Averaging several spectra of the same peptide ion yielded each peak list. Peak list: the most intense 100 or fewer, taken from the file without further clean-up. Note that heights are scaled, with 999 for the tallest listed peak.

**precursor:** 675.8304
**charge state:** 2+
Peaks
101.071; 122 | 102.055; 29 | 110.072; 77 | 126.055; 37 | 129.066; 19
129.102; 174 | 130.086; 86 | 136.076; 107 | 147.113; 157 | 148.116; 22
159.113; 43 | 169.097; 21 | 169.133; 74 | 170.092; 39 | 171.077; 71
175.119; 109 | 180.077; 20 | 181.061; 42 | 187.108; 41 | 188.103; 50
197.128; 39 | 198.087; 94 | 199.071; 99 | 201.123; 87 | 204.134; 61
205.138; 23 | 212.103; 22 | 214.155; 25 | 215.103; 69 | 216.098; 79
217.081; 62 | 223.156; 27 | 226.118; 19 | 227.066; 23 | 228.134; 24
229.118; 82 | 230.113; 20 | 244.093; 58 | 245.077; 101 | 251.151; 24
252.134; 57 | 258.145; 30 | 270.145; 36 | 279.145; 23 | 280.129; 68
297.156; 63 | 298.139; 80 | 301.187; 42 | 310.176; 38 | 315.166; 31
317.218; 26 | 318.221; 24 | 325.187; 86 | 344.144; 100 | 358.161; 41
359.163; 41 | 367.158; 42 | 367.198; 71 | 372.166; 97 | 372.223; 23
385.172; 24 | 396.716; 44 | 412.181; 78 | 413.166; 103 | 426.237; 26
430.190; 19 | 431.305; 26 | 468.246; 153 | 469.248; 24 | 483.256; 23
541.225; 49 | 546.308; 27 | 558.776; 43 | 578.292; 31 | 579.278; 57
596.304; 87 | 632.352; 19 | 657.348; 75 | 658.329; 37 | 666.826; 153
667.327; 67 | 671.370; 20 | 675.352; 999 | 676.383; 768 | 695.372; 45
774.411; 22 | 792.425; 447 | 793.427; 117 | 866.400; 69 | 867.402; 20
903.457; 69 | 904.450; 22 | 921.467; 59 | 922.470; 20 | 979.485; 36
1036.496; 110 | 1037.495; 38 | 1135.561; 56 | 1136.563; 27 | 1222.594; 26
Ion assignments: y1 +K = 147.11, y2 +Y = 310.18, y3 +G = 367.20, y4 +T = 468.25, y5 +Q = 596.30, y6 +V = 695.37, y7 +P = 792.43, y7++ = 396.72, y8 +Q(+0.98) = 921.47, y9 +D = 1036.50, y10 +V = 1135.56, y11 +S = 1222.59, b2 +QS = 216.10, b3 +V = 315.17, b4 +D = 430.19, y1-H2O = 129.10, y1-NH3 = 130.09, y5-H2O = 578.29, y5-NH3 = 579.28, y7-H2O = 774.41, y8-H2O = 903.46, b2-H2O = 198.09, b2-NH3 = 199.07, b3-H2O = 297.16, b3-NH3 = 298.14, b4-H2O = 412.18, b4-NH3 = 413.17, b5-H2O = 541.23, a1 = 101.07, a2 = 188.10, precursor-H2O++ = 666.83, int. SV-CO = 159.11, int. SV-H2O = 169.10, int. PV-CO = 169.13, int. SV = 187.11, int. PV = 197.13, int. QT-H2O = 212.10, int. VD = 215.10, int. DQ(+0.98)-CO = 217.08, int. VQ = 228.13, int. QT = 230.11, int. DQ(+0.98) = 245.08, int. PVQ = 325.19, int. VDQ(+0.98) = 344.14, int. PVQT = 426.24, int. PVQTG = 483.26, imm. Y = 136.08, y1 M+1 = 148.12, y4 M+1 = 469.25, precursor-H2O++ M+1 = 667.33, y7 M+1 = 793.43, y8-H2O M+1 = 904.45, y8 M+1 = 922.47, y9 M+1 = 1037.50, y10 M+1 = 1136.56
Best candidate: QSVDQ(+0.98)PVQTGYK [very high]
PTMs: deamidation on Q5
Elemental formula: C58H91N15O22
Theoretical neutral mass: 1349.6463 Da
Share of listed intensity explained: 52%
From protein: ATP synthase subunit alpha (atpA, P0ABB0)
Organism: Escherichia coli
Order not fixed by the main ion series: none

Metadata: Sampled organism(s): Escherichia coli. The spectra were recorded with HCD fragmentation.